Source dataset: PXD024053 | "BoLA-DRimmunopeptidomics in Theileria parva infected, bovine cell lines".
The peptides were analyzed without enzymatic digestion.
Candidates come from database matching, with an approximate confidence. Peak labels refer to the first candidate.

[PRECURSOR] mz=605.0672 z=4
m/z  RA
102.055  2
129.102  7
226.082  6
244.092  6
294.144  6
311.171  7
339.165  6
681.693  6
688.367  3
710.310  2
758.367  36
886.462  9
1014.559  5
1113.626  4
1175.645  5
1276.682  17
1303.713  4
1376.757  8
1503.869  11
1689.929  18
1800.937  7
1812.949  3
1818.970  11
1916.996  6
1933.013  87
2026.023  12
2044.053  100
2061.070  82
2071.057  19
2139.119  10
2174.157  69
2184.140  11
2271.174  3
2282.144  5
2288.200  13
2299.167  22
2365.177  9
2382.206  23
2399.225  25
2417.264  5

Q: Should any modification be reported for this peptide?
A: Negative.

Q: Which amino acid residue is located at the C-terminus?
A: Glutamate, i.e. E.

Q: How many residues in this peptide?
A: Number of residues: 19.

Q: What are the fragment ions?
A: {"102.06": "a1", "226.08": "b2-H2O", "244.09": "b2", "339.17": "b3-H2O", "710.31": "b6-H2O", "758.37": "y6", "886.46": "y7", "1014.56": "y8", "1113.63": "y9", "1276.68": "y10", "1689.93": "y13", "1818.97": "y14", "1933.01": "y15", "2044.05": "y16-NH3", "2061.07": "y16", "2174.16": "y17", "2271.17": "y18-NH3", "2288.20": "y18"}

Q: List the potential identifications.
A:
1. ENIQNEWKVYVKKPLDREE [very high]

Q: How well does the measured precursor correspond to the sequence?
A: With a calculated m/z of 605.0669, the error comes to +0.4 ppm.

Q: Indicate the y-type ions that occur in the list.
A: y6, y7, y8, y9, y10, y13, y14, y15, y16, y17 and y18.

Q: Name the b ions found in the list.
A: b2.